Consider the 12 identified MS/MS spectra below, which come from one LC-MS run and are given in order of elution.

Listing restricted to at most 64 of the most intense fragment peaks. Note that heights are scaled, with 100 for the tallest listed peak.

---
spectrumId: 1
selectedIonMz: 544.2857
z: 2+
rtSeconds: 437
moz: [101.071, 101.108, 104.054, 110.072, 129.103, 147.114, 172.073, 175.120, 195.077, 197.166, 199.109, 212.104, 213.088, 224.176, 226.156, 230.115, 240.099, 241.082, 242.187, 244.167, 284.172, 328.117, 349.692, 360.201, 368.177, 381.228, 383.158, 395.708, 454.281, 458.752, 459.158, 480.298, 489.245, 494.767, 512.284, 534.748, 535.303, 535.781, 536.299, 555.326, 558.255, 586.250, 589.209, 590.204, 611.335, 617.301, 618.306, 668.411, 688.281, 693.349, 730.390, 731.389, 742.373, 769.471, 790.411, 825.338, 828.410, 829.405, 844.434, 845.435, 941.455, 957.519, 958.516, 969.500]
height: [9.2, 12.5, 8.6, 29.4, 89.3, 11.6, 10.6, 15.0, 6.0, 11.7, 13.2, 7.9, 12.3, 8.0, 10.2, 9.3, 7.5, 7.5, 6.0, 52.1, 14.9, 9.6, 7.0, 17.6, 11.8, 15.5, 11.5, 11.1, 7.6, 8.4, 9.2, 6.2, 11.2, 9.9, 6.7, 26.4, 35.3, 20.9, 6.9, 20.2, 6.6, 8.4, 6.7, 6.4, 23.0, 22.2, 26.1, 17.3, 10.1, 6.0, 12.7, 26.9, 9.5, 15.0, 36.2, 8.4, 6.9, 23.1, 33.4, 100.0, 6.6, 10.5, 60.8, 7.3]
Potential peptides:
1) GNM[Oxidation]TLTGIHK 90%
Marked peaks: 101.108 is immonium K, 104.054 is immonium M, 110.072 is immonium H, 129.103 is y1-H2O, 147.114 is y1, 172.073 is b2, 284.172 is y2, 454.281 is y4, 458.752 is y8 2+, 512.284 is prec-CH4SO 2+, 555.326 is y5, 668.411 is y6, 941.455 is b9
Probable co-eluting peptide: KLNLQEGQR/2 at m/z 543.31, with 175.120 is y1, 242.187 is b2, 360.201 is y3, 489.245 is y4, 617.301 is y5, 730.390 is y6, 844.434 is y7, 957.519 is y8

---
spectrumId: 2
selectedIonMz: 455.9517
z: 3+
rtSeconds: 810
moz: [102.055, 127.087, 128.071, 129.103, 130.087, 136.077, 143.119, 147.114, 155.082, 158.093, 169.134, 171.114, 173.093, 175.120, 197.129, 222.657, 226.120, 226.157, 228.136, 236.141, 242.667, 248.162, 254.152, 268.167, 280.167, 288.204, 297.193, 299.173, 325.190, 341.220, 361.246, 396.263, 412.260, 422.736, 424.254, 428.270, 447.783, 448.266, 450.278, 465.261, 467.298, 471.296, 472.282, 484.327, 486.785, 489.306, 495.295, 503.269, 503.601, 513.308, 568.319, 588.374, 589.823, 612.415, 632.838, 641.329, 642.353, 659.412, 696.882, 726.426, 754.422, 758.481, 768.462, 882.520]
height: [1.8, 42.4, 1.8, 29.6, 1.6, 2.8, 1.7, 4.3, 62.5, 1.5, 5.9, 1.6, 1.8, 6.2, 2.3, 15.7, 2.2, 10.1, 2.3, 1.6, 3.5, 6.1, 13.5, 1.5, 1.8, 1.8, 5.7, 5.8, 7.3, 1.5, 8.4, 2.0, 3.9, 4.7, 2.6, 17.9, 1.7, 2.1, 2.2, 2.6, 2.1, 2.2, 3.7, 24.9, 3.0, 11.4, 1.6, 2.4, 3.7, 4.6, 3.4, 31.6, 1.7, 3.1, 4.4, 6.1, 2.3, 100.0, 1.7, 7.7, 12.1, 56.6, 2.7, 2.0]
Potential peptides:
1) GRLEQGLKPVIR 90%
Marked peaks: 102.055 is immonium E, 158.093 is y1-NH3, 175.120 is y1, 242.667 is y4 2+, 288.204 is y2, 450.278 is prec-NH3 3+, 467.298 is y4-NH3, 484.327 is y4, 612.415 is y5, 641.329 is b6, 726.426 is a7, 754.422 is b7, 882.520 is b8
Probable co-eluting peptide: GPVAVQLTK/2 at m/z 456.78, with 147.114 is y1, 155.082 is b2, 248.162 is y2, 254.152 is b3, 325.190 is b4, 361.246 is y3, 424.254 is b5, 489.306 is y4, 588.374 is y5, 659.412 is y6, 758.481 is y7

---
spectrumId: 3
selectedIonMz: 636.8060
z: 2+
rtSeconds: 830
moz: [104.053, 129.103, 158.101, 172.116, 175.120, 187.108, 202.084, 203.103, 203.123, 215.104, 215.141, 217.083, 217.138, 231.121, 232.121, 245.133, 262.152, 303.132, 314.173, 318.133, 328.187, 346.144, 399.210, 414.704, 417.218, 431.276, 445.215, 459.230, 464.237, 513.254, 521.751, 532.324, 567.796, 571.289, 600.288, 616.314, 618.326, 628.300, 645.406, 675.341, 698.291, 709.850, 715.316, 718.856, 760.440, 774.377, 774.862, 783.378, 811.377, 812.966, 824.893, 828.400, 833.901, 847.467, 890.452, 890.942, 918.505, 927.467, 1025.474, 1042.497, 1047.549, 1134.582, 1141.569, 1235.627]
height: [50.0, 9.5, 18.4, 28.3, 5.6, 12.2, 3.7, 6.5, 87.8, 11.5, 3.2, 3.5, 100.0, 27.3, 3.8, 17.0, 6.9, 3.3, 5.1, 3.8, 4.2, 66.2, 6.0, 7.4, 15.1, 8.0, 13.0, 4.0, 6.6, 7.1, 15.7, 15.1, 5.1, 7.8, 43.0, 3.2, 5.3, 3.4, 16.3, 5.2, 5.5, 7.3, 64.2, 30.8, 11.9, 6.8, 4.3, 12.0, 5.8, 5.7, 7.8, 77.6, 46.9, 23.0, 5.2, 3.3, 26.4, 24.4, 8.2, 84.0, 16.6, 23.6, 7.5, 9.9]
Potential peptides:
1) MVDVLDSNHSR 99%
Marked peaks: 104.053 is immonium M, 175.120 is y1, 187.108 is int. VD-CO, 202.084 is int. SN, 203.123 is a2, 215.104 is int. VD, 231.121 is b2, 262.152 is y2, 314.173 is int. VDV, 328.187 is int. DVL, 346.144 is b3, 399.210 is y3, 414.704 is y7 2+, 417.218 is a4, 445.215 is b4, 464.237 is y8 2+, 513.254 is y4, 521.751 is y9 2+, 571.289 is y10 2+, 600.288 is y5, 628.300 is prec-NH3 2+, 698.291 is y6-NH3, 715.316 is y6, 811.377 is y7-NH3, 828.400 is y7, 927.467 is y8, 1025.474 is y9-NH3, 1042.497 is y9, 1141.569 is y10

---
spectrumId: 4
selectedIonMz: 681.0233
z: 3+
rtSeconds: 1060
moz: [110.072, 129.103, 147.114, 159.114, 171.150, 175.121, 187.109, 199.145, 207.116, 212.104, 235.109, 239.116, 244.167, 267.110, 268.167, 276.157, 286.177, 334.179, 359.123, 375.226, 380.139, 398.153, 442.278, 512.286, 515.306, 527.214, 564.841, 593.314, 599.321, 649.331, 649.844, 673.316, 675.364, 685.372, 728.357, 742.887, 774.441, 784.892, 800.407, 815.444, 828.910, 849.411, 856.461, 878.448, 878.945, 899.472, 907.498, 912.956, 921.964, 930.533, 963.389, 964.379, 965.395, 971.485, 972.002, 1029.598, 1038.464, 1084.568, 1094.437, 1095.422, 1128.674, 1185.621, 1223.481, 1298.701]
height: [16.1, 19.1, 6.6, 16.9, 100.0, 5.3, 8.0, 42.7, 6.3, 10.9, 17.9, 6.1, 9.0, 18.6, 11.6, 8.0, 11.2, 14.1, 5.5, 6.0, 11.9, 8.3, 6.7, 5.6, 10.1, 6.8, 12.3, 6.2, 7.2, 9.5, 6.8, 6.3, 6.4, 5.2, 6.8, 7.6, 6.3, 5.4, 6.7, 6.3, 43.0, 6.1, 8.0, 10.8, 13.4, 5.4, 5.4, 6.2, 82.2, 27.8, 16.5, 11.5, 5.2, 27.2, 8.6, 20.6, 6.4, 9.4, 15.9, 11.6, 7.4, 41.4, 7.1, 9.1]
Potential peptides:
1) VVSVGDDAITIDKESHVEK 99%
Marked peaks: 110.072 is immonium H, 129.103 is y1-H2O, 147.114 is y1, 159.114 is int. VS-CO, 171.150 is a2, 187.109 is int. VS, 199.145 is b2, 268.167 is b3-H2O, 276.157 is y2, 286.177 is b3, 359.123 is int. GDDA, 375.226 is y3, 512.286 is y4, 593.314 is y10 2+, 599.321 is y5, 685.372 is y12 2+, 728.357 is y6, 742.887 is y13 2+, 800.407 is y14 2+, 828.910 is y15 2+, 856.461 is y7, 878.448 is y16 2+, 878.945 is y16 2+ isotope, 912.956 is y17-H2O 2+, 921.964 is y17 2+, 971.485 is y8, 1084.568 is y9, 1185.621 is b12, 1298.701 is y11
Probable co-eluting peptide: AYVVGVLKEGAEK/2 at m/z 681.89, with 235.109 is b2, 334.179 is b3, 774.441 is y7, 930.533 is y9, 1029.598 is y10, 1128.674 is y11

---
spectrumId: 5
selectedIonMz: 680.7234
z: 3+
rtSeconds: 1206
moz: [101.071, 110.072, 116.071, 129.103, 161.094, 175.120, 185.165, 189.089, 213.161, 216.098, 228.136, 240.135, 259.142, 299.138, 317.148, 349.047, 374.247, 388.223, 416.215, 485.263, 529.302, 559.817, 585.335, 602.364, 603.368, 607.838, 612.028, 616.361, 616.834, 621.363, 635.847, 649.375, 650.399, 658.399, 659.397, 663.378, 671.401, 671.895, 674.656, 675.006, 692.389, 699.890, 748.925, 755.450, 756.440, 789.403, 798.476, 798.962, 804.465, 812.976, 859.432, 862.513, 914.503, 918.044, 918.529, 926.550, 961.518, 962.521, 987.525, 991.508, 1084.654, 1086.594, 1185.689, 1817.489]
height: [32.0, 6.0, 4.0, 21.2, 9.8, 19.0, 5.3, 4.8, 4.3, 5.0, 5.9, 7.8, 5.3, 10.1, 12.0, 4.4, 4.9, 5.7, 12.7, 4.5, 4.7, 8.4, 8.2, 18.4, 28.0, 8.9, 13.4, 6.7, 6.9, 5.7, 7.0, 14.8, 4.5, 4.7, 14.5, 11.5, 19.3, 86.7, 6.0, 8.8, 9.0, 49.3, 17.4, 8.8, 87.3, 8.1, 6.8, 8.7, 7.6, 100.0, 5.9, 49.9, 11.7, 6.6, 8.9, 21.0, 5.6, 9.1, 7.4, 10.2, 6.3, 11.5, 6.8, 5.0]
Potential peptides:
1) TSQVLLTQEELPERIRK 90%
Marked peaks: 101.071 is immonium Q, 129.103 is y1-H2O, 161.094 is a2, 185.165 is int. VL-CO, 189.089 is b2, 213.161 is int. VL, 216.098 is int. SQ, 228.136 is int. QV, 299.138 is b3-H2O, 317.148 is b3, 388.223 is a4, 416.215 is b4, 529.302 is b5, 585.335 is y9 2+, 649.375 is y10 2+, 699.890 is y11 2+, 756.440 is y12 2+, 804.465 is y13-NH3 2+, 812.976 is y13 2+, 862.513 is y14 2+, 918.044 is y15-NH3 2+, 926.550 is y15 2+

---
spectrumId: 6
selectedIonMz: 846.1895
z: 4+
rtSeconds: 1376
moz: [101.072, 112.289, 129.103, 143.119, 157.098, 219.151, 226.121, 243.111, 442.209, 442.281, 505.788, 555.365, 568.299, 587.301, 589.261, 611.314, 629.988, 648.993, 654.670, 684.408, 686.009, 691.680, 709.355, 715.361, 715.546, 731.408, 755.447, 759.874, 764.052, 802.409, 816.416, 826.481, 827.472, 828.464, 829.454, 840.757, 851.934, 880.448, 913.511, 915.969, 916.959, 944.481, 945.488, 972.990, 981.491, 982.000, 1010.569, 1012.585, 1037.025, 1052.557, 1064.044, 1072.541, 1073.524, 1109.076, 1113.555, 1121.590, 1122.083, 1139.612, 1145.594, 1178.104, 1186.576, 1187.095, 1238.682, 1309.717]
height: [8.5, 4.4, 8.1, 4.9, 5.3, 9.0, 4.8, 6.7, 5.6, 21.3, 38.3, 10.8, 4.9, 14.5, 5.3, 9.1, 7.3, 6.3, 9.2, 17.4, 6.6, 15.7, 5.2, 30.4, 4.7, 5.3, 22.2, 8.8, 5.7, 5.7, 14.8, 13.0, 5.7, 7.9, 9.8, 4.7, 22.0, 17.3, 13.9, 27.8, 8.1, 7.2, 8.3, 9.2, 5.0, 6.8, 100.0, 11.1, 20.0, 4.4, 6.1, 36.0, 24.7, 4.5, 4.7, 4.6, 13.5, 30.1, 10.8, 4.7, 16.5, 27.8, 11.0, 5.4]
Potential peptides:
1) PQSFEKPAHGSGPPTLAGAGGQAVEPSAAELPVAR 99%
Marked peaks: 101.072 is immonium Q, 226.121 is b2, 243.111 is int. GGQ, 442.209 is b4-H2O, 442.281 is y4, 505.788 is y10 2+, 555.365 is y5, 568.299 is b17 3+, 587.301 is b18 3+, 589.261 is b5, 629.988 is b20 3+, 648.993 is b21 3+, 684.408 is y6, 691.680 is b22 3+, 709.355 is b14 2+, 715.361 is b23 3+, 755.447 is y7, 759.874 is b15 2+, 816.416 is b16 2+, 826.481 is y8, 851.934 is b17 2+, 880.448 is b18 2+, 913.511 is y9, 915.969 is b19 2+, 944.481 is b20 2+, 972.990 is b21 2+, 1010.569 is y10, 1037.025 is b22 2+, 1072.541 is b23 2+, 1113.555 is b24-NH3 2+, 1121.590 is y11-H2O, 1122.083 is b24 2+, 1139.612 is y11, 1186.576 is b25 2+, 1238.682 is y12, 1309.717 is y13

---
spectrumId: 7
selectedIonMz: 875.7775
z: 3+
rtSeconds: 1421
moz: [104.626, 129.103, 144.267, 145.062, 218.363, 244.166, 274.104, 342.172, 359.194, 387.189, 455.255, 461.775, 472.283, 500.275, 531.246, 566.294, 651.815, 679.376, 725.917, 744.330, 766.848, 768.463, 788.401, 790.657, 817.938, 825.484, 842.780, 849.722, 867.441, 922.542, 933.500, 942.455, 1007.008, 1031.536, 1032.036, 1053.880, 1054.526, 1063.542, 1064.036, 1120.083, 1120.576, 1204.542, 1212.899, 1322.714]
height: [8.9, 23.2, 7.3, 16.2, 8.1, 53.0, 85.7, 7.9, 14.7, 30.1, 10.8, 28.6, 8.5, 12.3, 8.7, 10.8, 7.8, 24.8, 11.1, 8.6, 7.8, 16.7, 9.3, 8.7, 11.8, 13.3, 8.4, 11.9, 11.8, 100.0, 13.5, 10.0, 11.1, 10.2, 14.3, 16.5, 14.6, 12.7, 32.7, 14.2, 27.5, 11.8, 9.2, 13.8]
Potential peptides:
1) SGEILNM[Oxidation]NNWKGTNQPGPSVQIPK 90%
Marked peaks: 129.103 is y1-H2O, 145.062 is b2, 244.166 is y2, 274.104 is b3, 359.194 is a4, 387.189 is b4, 461.775 is y9 2+, 472.283 is a5, 500.275 is b5, 566.294 is int. PGPSVQ, 725.917 is y14 2+, 744.330 is b7-NH3, 768.463 is y7, 825.484 is y8, 867.441 is y16-NH3 2+, 922.542 is y9, 1031.536 is y19-CH4SO 2+, 1032.036 is y19-CH4SO 2+ isotope, 1054.526 is y19-H2O 2+, 1063.542 is y19 2+, 1120.083 is y20 2+, 1120.576 is y20 2+ isotope, 1322.714 is y13

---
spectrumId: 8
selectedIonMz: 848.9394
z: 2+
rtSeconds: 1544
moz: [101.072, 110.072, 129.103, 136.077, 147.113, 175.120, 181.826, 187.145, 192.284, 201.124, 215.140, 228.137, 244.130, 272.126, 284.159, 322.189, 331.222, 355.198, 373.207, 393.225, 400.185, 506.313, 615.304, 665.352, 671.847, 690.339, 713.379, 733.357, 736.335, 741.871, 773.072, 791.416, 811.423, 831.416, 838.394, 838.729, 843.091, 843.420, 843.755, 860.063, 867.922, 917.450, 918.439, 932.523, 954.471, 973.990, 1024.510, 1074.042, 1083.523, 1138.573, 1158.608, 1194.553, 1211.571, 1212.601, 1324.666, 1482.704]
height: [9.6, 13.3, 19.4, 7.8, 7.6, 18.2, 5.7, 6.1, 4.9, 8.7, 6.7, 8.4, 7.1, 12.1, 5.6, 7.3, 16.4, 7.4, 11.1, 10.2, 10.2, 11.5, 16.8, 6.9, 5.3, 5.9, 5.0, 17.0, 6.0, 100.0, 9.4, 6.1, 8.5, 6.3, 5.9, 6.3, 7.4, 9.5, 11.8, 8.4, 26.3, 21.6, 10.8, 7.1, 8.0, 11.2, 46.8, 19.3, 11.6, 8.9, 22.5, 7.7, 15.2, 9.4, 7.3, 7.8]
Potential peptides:
1) ITSAIQEYNQTMGIK 99%
Marked peaks: 101.072 is immonium Q, 129.103 is y1-H2O, 136.077 is immonium Y, 147.113 is y1, 187.145 is a2, 215.140 is b2, 284.159 is b3-H2O, 355.198 is b4-H2O, 373.207 is b4, 733.357 is y13-NH3 2+, 741.871 is y13 2+, 791.416 is y7, 954.471 is y8, 1083.523 is y9, 1194.553 is y10-NH3, 1211.571 is y10, 1324.666 is y11, 1482.704 is y13

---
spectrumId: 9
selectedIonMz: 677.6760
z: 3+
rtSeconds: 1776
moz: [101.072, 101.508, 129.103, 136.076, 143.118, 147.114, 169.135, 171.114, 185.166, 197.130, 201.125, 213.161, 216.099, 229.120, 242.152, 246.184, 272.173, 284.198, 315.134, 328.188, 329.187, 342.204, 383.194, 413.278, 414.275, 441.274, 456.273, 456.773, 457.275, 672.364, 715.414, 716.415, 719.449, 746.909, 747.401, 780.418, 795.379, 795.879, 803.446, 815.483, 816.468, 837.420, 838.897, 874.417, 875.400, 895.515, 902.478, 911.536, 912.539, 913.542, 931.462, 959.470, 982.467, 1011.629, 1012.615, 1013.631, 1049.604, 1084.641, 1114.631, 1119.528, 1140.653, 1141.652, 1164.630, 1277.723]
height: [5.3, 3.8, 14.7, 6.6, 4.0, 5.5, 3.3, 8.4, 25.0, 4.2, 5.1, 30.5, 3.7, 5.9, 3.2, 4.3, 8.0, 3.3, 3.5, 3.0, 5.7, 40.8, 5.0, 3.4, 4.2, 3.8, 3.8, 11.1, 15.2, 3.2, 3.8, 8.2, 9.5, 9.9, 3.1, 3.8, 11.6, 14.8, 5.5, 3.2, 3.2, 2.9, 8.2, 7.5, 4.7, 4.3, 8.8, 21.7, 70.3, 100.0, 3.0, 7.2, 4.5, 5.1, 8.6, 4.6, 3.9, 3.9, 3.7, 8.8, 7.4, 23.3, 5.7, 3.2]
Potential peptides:
1) IGLASPEMIHNWSYGEVK 90%
Marked peaks: 129.103 is y1-H2O, 136.076 is immonium Y, 143.118 is a2, 147.114 is y1, 171.114 is b2, 246.184 is y2, 284.198 is b3, 795.379 is y13 2+, 795.879 is y13 2+ isotope, 838.897 is y14 2+, 874.417 is y15 2+, 959.470 is y17 2+, 982.467 is y8, 1119.528 is y9
Probable co-eluting peptide: IVEVPVGEALIGR/2 at m/z 676.40, with 213.161 is b2, 342.204 is b3, 441.274 is b4, 715.414 is y7, 911.536 is y9

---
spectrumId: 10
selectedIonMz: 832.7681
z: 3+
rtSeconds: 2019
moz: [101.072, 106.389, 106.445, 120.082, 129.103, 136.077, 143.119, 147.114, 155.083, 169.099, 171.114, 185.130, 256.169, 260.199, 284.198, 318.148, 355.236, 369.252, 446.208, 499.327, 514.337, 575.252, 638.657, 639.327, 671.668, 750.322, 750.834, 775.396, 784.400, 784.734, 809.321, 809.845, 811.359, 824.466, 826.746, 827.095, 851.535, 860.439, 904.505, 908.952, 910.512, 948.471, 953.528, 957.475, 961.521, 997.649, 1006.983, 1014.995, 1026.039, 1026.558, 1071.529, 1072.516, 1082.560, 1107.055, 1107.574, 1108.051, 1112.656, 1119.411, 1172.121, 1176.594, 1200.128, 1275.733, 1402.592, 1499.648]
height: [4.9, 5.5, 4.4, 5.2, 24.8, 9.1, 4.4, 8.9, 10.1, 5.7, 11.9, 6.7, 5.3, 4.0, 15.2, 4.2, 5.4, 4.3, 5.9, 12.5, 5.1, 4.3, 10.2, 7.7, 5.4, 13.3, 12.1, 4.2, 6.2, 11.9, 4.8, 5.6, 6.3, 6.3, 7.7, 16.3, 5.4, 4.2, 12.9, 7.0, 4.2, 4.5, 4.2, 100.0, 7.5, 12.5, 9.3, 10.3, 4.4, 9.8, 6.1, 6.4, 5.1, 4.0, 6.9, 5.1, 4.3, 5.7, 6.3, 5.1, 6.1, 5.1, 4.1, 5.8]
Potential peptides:
1) VALALDPPTVEEQTADWERLSR 90%
Marked peaks: 101.072 is immonium Q, 143.119 is a2, 171.114 is b2, 256.169 is int. ALA, 284.198 is b3, 355.236 is b4, 369.252 is int. ALAL, 827.095 is prec-NH3 3+, 908.952 is y15 2+, 948.471 is y16-H2O 2+, 957.475 is y16 2+, 1014.995 is y17 2+, 1071.529 is y18 2+, 1107.055 is y19 2+

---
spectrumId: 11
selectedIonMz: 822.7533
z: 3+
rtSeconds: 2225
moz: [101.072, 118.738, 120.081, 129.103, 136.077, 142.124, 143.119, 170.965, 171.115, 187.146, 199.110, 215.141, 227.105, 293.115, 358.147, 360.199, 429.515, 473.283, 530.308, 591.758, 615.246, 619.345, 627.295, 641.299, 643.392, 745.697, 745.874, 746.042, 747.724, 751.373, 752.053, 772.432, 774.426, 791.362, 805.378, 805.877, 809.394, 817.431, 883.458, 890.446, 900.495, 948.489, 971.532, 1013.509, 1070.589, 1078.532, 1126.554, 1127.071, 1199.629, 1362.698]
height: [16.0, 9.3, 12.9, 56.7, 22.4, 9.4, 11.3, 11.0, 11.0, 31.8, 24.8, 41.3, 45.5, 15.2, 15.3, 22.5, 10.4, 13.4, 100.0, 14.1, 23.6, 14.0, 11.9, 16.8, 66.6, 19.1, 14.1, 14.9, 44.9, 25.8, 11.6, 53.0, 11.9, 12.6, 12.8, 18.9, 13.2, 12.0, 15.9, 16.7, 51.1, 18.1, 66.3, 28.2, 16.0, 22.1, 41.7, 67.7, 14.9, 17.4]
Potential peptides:
1) LTPEMEQFKYEVAQEIGIANR 99%
Marked peaks: 101.072 is immonium Q, 120.081 is immonium F, 136.077 is immonium Y, 143.119 is int. VA-CO, 171.115 is int. VA, 187.146 is a2, 199.110 is int. TP, 215.141 is b2, 227.105 is int. PE, 293.115 is int. YE, 360.199 is y3, 473.283 is y4, 530.308 is y5, 615.246 is int. PEMEQ, 643.392 is y6, 751.373 is y19 3+, 772.432 is y7, 883.458 is y15 2+, 900.495 is y8, 971.532 is y9, 1013.509 is y17 2+, 1070.589 is y10, 1126.554 is y19 2+, 1199.629 is y11, 1362.698 is y12

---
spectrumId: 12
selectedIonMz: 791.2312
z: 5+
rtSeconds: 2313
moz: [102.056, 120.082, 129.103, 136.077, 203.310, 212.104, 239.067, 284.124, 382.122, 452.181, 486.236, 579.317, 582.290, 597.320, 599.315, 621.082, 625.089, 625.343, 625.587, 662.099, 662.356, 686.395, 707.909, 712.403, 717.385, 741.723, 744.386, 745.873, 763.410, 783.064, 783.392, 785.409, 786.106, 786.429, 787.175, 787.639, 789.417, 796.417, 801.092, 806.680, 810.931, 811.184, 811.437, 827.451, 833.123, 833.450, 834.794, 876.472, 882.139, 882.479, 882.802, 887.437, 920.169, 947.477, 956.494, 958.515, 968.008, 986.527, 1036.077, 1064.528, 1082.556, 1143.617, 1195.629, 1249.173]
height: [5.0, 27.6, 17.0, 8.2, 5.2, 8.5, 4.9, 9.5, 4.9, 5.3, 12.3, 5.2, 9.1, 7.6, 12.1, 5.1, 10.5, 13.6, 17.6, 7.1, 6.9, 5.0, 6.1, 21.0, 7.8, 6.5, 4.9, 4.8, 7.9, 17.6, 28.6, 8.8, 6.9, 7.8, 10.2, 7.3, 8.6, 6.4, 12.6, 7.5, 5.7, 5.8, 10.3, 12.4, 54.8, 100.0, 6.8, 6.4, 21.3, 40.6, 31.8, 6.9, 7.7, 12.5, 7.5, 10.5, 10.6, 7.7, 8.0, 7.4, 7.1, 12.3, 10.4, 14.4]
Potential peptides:
1) SGNNLIIPADSLLFPNSEVTLAHYKLWQEKIQANK 90%
Marked peaks: 102.056 is immonium E, 120.082 is immonium F, 129.103 is y1-H2O, 136.077 is immonium Y, 284.124 is int. PAD, 486.236 is b5, 582.290 is b6-NH3, 599.315 is b6, 712.403 is b7, 787.639 is prec-H2O 5+, 833.123 is y21 3+, 882.139 is y22 3+, 882.479 is y22 3+ isotope, 958.515 is y8, 986.527 is y25 3+, 1064.528 is b11-H2O, 1082.556 is b11, 1143.617 is y19 2+, 1195.629 is b12, 1249.173 is y21 2+

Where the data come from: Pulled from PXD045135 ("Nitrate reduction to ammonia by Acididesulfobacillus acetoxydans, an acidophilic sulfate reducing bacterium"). Sample from Acididesulfobacillus acetoxydans. Experimental condition: strain: DSM 29876; material: cells; medium: anoxic basal medium with glycerol and yeast extract; time: mid-exponential phase; treatment: sulfate as electron acceptor (20 mM sulfate). The digesting enzyme was trypsin. Instrument: Orbitrap Exploris 480; fragmentation: HCD.